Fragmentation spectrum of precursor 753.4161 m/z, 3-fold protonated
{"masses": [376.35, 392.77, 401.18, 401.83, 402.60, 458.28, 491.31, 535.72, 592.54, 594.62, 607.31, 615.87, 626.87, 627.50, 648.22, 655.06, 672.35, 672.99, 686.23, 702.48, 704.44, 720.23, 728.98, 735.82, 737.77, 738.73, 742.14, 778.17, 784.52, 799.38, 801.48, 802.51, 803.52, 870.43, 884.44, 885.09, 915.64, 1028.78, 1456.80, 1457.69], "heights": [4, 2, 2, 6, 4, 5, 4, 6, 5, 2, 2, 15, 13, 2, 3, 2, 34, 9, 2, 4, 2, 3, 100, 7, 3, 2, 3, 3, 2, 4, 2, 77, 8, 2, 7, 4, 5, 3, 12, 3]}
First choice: (tmt)-VEDPETGLC(cam)LLPLTDK(tmt) (99%)
Calculated monoisotopic mass: 2257.2281 Da | Precursor mass error: -0.7 ppm | Explained intensity: 78% | Backbone bonds with an ion: 8 of 15 | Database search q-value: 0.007 | Organism: Homo sapiens
Fragment ions: 376.35 y1, 401.83 y5^2, 458.28 b2, 491.31 y2, 535.72 b8^2, 615.87 b9^2, 672.35 b10^2, 728.98 b11^2, 784.52 y5-H2O, 799.38 b5, 802.51 y5, 803.52 y5 M+1, 884.44 b14^2, 915.64 y6, 1028.78 y7, 1456.80 b11, 1457.69 b11 M+1

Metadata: Material from Homo sapiens was analysed. Proteolysis was carried out with trypsin. The peptide ions were fragmented by CID; the mass spectrometer was Orbitrap Fusion Lumos. MS2 resolution: low (0.5 m/z tolerance).